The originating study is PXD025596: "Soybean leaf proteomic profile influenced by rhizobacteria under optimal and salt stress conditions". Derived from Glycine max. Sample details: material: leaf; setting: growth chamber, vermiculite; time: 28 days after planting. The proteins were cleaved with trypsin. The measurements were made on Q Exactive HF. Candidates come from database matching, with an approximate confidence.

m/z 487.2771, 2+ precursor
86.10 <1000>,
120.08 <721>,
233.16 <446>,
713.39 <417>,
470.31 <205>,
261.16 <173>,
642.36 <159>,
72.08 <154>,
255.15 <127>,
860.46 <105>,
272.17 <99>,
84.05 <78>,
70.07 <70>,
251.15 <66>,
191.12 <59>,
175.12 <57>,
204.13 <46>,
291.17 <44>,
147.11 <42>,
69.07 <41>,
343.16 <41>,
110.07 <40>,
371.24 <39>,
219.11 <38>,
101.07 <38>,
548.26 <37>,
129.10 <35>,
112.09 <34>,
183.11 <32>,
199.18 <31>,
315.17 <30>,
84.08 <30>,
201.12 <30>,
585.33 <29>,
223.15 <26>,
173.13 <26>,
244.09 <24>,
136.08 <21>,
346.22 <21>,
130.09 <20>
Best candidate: IFAGDVVPR (0.99)
Mods: none
Formula: C45H72N12O12
Theoretical neutral mass: 972.5393 Da
Precursor error: +0.4 ppm
Share of listed intensity explained: 84%
Bonds covered: 8 of 8
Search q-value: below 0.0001
Measured neutral mass: 972.540 Da
Fragment assignments: 175.12 is y1 | 272.17 is y2 | 371.24 is y3 | 470.31 is y4 | 585.33 is y5 | 642.36 is y6 | 713.39 is y7 | 860.46 is y8 | 261.16 is b2 | 255.15 is y2-NH3 | 233.16 is a2 | 191.12 is internal FA-CO | 219.11 is internal FA | 244.09 is internal AGD | 343.16 is internal AGDV | 70.07 is imm P | 72.08 is imm V | 86.10 is imm L/I | 112.09 is imm R-NH3 | 120.08 is imm F